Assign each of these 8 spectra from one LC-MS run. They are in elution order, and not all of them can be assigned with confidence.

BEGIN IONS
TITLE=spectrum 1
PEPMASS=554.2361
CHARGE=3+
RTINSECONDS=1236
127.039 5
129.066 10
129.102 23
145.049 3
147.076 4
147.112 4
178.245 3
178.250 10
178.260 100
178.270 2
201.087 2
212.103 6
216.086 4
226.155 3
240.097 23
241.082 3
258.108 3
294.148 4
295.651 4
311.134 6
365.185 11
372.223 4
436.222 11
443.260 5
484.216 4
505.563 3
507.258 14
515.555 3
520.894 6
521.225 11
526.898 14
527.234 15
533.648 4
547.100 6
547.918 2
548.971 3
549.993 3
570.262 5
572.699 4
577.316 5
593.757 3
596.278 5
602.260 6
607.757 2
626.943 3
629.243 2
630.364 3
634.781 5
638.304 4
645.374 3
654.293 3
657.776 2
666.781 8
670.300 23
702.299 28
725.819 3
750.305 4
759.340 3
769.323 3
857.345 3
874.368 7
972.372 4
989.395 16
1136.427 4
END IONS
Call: EQAERYDDM(ox)ASAMK
Conf.: likely, 75%
Alternative assignments: EQAERYDDMASAM(ox)K (long shot, 25%)
These differ only in where the modification sits.
Peak assignments under the best match:
y1-H2O: 129.10
y1: 147.11
b2-H2O: 240.10
b2-NH3: 241.08
b2: 258.11
b3-H2O: 311.13
y4: 436.22
y5: 507.26
y10-CH4SO²⁺: 570.26
b5-H2O: 596.28
y10²⁺: 602.26
y11-CH4SO²⁺: 634.78
y6: 654.29
y11-H2O²⁺: 657.78
y11²⁺: 666.78
y12-CH4SO²⁺: 670.30
y12²⁺: 702.30
b6-H2O: 759.34
y7: 769.32
b7-H2O: 874.37
b8-H2O: 989.40
b9-H2O: 1136.43

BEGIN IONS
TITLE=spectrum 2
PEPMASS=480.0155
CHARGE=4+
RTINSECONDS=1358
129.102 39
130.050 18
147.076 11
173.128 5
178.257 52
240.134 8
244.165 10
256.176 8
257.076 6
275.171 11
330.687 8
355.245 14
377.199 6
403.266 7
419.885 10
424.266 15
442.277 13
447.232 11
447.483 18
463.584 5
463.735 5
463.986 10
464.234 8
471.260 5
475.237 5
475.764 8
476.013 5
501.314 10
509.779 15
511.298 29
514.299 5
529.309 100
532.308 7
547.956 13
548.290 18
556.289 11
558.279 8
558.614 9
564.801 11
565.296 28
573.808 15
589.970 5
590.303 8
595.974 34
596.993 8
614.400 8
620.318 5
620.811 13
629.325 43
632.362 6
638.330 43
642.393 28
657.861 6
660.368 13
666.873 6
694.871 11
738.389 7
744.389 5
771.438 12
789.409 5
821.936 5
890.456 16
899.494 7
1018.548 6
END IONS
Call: RVVSSIEQKTEGAEKKQ
Conf.: near certain, 99%
PTMs: none; Molecular formula: C80H141N25O29
Peak assignments:
y1-NH3: 130.05
y1: 147.08
b2: 256.18
y2: 275.17
y6²⁺: 330.69
b3: 355.25
y3: 403.27
b4-H2O: 424.27
b4: 442.28
y12³⁺: 463.58
a5: 501.31
y9²⁺: 509.78
b5-H2O: 511.30
b9²⁺: 514.30
b5: 529.31
y4: 532.31
y10-H2O²⁺: 564.80
y10-NH3²⁺: 565.30
y10²⁺: 573.81
a6: 614.40
y11-H2O²⁺: 629.33
y11²⁺: 638.33
b6: 642.39
y6: 660.37
y12²⁺: 694.87
y13²⁺: 738.39
b7: 771.44
y7: 789.41
b15²⁺: 821.94
y8: 890.46
b8: 899.49
y9: 1018.55

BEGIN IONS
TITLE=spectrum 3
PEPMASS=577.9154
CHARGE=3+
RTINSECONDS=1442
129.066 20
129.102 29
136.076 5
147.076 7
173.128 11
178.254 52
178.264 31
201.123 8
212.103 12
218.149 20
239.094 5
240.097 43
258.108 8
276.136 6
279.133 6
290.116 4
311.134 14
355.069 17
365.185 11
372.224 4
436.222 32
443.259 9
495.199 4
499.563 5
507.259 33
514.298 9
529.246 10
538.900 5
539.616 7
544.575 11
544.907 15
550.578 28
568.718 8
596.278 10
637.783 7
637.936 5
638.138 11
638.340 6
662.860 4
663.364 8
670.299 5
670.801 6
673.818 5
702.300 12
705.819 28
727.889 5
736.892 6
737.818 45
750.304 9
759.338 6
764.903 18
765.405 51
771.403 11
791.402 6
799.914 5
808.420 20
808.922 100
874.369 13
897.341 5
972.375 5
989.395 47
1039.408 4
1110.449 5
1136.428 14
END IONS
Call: EQAERYDDMASAM(ox)KA
Conf.: toss-up, 50%
Alternative assignments: EQAERYDDM(ox)ASAMKA (toss-up, 40%)
These differ only in where the modification sits.
Peak assignments under the best match:
imm. Y: 136.08
y2-NH3: 201.12
y2: 218.15
b2-H2O: 240.10
b2: 258.11
int(MAS): 290.12
b3-H2O: 311.13
y3: 365.19
y4-CH4SO: 372.22
y4: 436.22
b8-H2O²⁺: 495.20
b5-H2O: 596.28
y11²⁺: 637.78
y12-CH4SO²⁺: 670.30
y12-CH4SO²⁺ 13C: 670.80
y12²⁺: 702.30
y13-CH4SO²⁺: 705.82
y13²⁺: 737.82
b6-H2O: 759.34
b7-H2O: 874.37
b8-H2O: 989.40

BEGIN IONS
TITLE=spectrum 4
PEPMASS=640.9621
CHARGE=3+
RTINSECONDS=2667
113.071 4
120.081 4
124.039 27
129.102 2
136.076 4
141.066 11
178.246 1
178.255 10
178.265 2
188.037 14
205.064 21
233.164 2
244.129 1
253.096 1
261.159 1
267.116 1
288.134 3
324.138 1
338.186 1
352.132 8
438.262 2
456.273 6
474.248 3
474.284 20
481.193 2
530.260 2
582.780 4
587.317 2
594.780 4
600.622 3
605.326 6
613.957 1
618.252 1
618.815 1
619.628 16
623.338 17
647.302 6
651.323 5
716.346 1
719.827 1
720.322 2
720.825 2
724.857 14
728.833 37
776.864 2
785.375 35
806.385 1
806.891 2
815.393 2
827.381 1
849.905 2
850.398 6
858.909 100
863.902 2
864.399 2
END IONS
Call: GM(ox)FLYEYARRHPDYS
Conf.: near certain, 99%
PTMs: oxidation on M2; Molecular formula: C87H121N23O25S
Peak assignments:
imm. F: 120.08
imm. Y: 136.08
b2-CH4SO: 141.07
b2: 205.06
int(FL-CO): 233.16
int(FL): 261.16
b3-CH4SO: 288.13
a3: 324.14
b3: 352.13
y4: 481.19
y9²⁺: 582.78
y5: 618.25
precursor-CH4SO³⁺: 619.63
y10²⁺: 647.30
y11-H2O²⁺: 719.83
y11-NH3²⁺: 720.32
y11-NH3²⁺ 13C: 720.83
y11²⁺: 728.83
y12-NH3²⁺: 776.86
y12²⁺: 785.38
y13-H2O²⁺: 849.91
y13-NH3²⁺: 850.40
y13²⁺: 858.91

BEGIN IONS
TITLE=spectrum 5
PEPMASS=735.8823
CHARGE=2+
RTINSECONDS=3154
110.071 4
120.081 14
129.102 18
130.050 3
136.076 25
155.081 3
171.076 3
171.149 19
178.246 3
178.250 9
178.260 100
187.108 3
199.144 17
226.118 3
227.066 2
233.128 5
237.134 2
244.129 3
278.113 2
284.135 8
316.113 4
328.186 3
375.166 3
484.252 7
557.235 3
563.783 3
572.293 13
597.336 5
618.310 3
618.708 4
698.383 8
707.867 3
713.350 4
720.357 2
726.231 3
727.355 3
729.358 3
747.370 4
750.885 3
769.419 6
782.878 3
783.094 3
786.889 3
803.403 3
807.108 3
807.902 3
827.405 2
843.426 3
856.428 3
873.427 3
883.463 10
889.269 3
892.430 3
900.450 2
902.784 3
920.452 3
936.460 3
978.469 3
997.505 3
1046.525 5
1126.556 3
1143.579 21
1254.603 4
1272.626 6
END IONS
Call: VVEPYNATLSIHQ
Conf.: near certain, 99%
PTMs: none; Molecular formula: C66H103N17O21
Peak assignments:
imm. H: 110.07
y1-NH3: 130.05
imm. Y: 136.08
a2: 171.15
b2: 199.14
y2: 284.14
b3: 328.19
int(PYN): 375.17
y4: 484.25
y10-NH3²⁺: 563.78
y10²⁺: 572.29
y5: 597.34
y6: 698.38
y7: 769.42
y8: 883.46
y9: 1046.53
y10-NH3: 1126.56
y10: 1143.58
y11-H2O: 1254.60
y11: 1272.63

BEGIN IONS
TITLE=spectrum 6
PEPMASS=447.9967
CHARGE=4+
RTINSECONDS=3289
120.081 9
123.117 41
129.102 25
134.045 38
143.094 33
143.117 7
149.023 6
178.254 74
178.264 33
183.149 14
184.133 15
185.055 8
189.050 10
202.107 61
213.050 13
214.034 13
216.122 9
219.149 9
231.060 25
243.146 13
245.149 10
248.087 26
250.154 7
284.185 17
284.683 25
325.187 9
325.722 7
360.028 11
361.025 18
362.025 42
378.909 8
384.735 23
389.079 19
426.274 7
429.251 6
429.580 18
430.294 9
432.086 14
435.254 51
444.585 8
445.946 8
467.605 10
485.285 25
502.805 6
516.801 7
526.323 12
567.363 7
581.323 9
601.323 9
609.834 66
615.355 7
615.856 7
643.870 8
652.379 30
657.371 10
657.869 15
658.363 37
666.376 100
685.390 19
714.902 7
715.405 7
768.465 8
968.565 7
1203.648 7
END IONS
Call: KNKTWKFVEGLPIND
Conf.: near certain, 99%
PTMs: none; Molecular formula: C83H129N21O23
Peak assignments:
imm. F: 120.08
y1: 134.05
y2-NH3: 231.06
b2: 243.15
y2: 248.09
int(PIN): 325.19
b11³⁺: 444.59
b8²⁺: 516.80
b9²⁺: 581.32
b10-NH3²⁺: 601.32
b10²⁺: 609.83
b11-H2O²⁺: 657.37
b11-NH3²⁺: 657.87
b5: 658.36
b11²⁺: 666.38
b12²⁺: 714.90
b12²⁺ 13C: 715.41

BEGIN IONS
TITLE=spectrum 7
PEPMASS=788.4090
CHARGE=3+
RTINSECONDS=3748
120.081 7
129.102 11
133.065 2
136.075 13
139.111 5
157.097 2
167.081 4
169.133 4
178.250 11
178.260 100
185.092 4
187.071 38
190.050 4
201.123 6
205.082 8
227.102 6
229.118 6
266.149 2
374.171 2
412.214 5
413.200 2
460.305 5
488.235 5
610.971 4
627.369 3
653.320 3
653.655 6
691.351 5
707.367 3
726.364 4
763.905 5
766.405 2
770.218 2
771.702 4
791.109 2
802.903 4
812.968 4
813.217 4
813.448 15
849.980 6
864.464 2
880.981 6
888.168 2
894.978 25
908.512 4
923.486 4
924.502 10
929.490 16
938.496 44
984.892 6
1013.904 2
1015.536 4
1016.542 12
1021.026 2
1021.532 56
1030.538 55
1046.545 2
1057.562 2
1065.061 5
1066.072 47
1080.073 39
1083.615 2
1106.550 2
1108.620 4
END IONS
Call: WSRPQAPITGYRIVYSPSVEG
Conf.: very likely, 90%
PTMs: none; Molecular formula: C108H163N29O31
Peak assignments:
imm. Y: 136.08
int(SP-CO): 157.10
int(SP-H2O): 167.08
int(SP): 185.09
y2-H2O: 187.07
int(VE-CO): 201.12
y2: 205.08
int(VE): 229.12
b7²⁺: 412.21
int(PSVE): 413.20
y5: 488.24
b12²⁺: 707.37
b6: 726.36
b14²⁺: 813.45
b15²⁺: 894.98
b16-H2O²⁺: 929.49
b16²⁺: 938.50
b18-H2O²⁺: 1021.53
b18²⁺: 1030.54
b19²⁺: 1080.07

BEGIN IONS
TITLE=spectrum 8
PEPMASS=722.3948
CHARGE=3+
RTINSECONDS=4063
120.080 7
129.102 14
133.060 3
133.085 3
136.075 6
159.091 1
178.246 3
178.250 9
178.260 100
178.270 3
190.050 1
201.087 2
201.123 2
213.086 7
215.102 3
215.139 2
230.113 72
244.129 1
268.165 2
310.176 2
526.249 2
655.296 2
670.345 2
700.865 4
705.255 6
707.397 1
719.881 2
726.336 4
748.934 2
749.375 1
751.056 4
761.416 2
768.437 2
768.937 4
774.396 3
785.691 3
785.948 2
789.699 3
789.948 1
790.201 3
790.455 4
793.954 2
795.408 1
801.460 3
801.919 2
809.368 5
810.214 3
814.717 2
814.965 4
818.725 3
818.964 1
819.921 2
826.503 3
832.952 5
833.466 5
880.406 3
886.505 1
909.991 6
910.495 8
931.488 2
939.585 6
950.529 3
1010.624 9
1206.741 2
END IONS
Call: (ac)-ATLKEKLIAPVAEEEATVPN
Conf.: very likely, 90%
PTMs: acetylation on the N-terminus; Molecular formula: C96H161N23O33
Peak assignments:
y1: 133.06
y2-NH3: 213.09
b2: 215.10
y2: 230.11
int(APV): 268.17
b3-H2O: 310.18
int(PVAEE): 526.25
int(PVAEEE): 655.30
b14²⁺: 768.44
b14²⁺ 13C: 768.94
b7: 826.50
b15²⁺: 832.95
b17-H2O²⁺: 909.99
b17-H2O²⁺ 13C: 910.50
b8: 939.59
b9: 1010.62
b11: 1206.74

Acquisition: Source species: Homo sapiens. Immunopeptidomics atlas of medulloblastoma: HLA class I and class II peptides were immunoprecipitated from tumors of patients and sequenced by LC-MS/MS to find tumor-associated antigens, compared against a benign immunopeptidome database and integrated with transcriptomic and epigenetic data. Each tumor gives HLA class I and, for some, class II eluates, often with repeated injections. Proteolytic digestion was not part of the sample preparation. The measurements used Orbitrap Fusion Lumos as the mass spectrometer and HCD for fragmentation.